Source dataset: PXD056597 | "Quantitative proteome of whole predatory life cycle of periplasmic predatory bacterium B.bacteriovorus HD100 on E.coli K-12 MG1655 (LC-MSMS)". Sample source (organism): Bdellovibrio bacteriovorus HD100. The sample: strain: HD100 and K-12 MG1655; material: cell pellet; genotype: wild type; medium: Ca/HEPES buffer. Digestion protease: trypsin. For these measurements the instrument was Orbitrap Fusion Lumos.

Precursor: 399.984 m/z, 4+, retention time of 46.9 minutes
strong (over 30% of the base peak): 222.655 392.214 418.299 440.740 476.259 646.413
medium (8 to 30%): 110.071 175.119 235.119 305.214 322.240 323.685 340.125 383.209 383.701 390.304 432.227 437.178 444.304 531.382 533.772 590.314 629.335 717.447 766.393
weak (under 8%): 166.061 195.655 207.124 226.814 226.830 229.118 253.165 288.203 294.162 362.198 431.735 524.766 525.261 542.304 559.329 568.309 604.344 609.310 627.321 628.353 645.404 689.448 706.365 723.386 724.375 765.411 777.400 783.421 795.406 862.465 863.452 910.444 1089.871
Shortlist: {"[TMTpro]-ILDAPHSDLRR": "confident"}
Modifications: a TMTpro tag on the N-terminus
Monoisotopic mass: 1595.9068 Da
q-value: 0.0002
Source protein: Glyceraldehyde-3-phosphate dehydrogenase (gapdh, Q6MP20)
Protein positions: 187-197
Precursor neutral mass: 1595.907 Da
Order taken from the database: L9-R10
Assigned peaks:
ion	m/z
immonium H	110.071
y1	175.119
PH-28 internal	207.124
y3^2+	222.655
LD internal	229.118
PH internal	235.119
y7^3+	294.162
cleaved tag	305.214
y5^2+	323.685
HSD internal	340.125
y6-18^2+	383.209
y6-17^2+	383.701
a1	390.304
y6^2+	392.214
b1	418.299
y7-18^2+	431.735
y7-17^2+	432.227
PHSD internal	437.178
y7^2+	440.740
y3	444.304
y8^2+	476.259
y9-18^2+	524.766
y9-17^2+	525.261
b2	531.382
y9^2+	533.772
y4-17	542.304
y4	559.329
b8-18^2+	568.309
y10^2+	590.314
y5-18	628.353
y5-17	629.335
b3	646.413
a4	689.448
PHSDLR internal	706.365
b4	717.447
y6-18	765.411
y6-17	766.393
y6	783.421
y7-18	862.465
y7-17	863.452